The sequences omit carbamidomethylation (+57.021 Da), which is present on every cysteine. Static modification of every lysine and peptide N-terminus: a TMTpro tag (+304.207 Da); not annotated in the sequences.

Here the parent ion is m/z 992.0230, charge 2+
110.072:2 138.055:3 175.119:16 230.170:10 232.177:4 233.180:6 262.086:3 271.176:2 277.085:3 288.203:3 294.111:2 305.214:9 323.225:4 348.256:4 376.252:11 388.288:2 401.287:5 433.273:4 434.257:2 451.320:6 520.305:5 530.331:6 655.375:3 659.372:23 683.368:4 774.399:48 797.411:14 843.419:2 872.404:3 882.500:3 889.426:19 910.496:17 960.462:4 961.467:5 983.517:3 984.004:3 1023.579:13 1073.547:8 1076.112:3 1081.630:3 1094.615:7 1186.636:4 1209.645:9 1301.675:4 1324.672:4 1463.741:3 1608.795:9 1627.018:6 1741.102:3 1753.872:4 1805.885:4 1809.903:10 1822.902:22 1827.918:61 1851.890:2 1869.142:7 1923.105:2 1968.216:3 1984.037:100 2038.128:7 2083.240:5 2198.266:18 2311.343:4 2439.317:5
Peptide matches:
#1 AGSYNIIAN[Deamidated]DEEILR (99%)
Chemical formula: C80[13C]7H140N20[15N]2O30 | Monoisotopic mass: 1982.0281 Da | Error: +1.7 ppm | Source protein: Nidogen-1 (NID1, A0A9F2R418) | Taxon: Python bivittatus | Stretches of unproven order: none
Explained peaks: y1 at 175.119 | y2-NH3 at 271.176 | y2 at 288.203 | tag ion at 305.214 | a1 at 348.256 | b1 at 376.252 | y3 at 401.287 | b2 at 433.273 | b3 at 520.305 | y4 at 530.331 | a4 at 655.375 | y5 at 659.372 | b4 at 683.368 | y6 at 774.399 | b5 at 797.411 | y7-NH3 at 872.404 | a6 at 882.500 | y7 at 889.426 | b6 at 910.496 | y8 at 960.462 | b7 at 1023.579 | y9 at 1073.547 | b8 at 1094.615 | y10 at 1186.636 | b9 at 1209.645 | b10 at 1324.672 | y12 at 1463.741

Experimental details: organism=Python bivittatus. Sample details: material: heart ventricle tissue; mixed: pooled feeding timepoints (TMT multiplex). The protease used was trypsin. Analysis was carried out on Q Exactive HF-X. Multiply charged fragments may be listed at their singly charged m/z, since the data were charge-deconvoluted.